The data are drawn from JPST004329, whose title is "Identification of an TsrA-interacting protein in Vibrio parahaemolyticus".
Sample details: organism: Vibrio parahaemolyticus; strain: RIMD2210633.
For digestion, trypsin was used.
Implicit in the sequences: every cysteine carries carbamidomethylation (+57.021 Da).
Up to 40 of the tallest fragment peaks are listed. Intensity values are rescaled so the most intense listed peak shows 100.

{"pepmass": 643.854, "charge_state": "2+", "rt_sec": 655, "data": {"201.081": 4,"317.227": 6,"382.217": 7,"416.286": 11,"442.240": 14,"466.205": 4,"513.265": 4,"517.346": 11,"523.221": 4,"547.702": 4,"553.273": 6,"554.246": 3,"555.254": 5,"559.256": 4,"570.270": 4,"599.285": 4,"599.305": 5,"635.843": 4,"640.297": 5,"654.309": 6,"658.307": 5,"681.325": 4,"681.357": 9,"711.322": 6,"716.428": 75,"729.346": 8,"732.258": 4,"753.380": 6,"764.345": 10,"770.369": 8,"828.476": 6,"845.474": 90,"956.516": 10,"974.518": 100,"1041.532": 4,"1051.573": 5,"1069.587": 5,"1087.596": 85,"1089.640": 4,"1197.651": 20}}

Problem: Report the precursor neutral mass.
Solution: 1285.693 Da. Working: subtract the proton mass 1.00728 from the m/z, then multiply by 2.

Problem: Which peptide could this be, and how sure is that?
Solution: AQLEEAGATVAVK - 0.99

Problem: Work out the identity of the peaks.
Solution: {"y4": 416.286, "b5-18": 553.273, "b5-17": 554.246, "b7-18": 681.325, "y8": 716.428, "b8": 770.369, "y9": 845.474, "y10-18": 956.516, "y10": 974.518, "b11": 1041.532, "y11-18": 1069.587, "y11": 1087.596, "y12-18": 1197.651}

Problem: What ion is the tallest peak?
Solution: Peak at m/z 974.518, assigned y10: the last 10 residues (EEAGATVAVK), charge 1+.

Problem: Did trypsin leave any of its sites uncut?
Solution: The peptide contains none.